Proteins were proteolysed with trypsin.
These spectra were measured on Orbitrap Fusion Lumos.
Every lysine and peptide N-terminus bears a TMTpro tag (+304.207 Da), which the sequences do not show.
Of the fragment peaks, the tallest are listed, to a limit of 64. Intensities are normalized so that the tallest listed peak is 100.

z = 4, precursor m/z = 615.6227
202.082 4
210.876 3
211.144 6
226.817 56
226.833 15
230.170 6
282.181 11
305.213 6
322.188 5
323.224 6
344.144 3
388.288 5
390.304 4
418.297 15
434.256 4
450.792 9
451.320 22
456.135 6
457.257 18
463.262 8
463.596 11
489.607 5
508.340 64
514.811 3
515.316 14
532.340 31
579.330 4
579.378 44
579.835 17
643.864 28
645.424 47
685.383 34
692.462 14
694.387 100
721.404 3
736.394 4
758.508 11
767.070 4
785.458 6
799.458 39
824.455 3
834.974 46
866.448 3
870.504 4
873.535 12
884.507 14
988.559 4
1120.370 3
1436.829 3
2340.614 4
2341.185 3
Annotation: 694.387 b6 2+; 508.340 y2; 834.974 b9 2+; 579.378 y3; 799.458 b8 2+; 685.383 b6-H2O 2+; 643.864 b5 2+; 451.320 y1; 579.835 b4 2+; 692.462 y4; 515.316 b3 2+; 884.507 b10 2+; 282.181 internal PLA; 450.792 b2 2+; 305.213 tag ion; 211.144 internal PL
Candidates, best first:
1. YKQ(+0.98)EQTPLAVIAGK (prob. 98%)
Precursor mass error: -0.0 ppm; Neutral mass: 2458.462 Da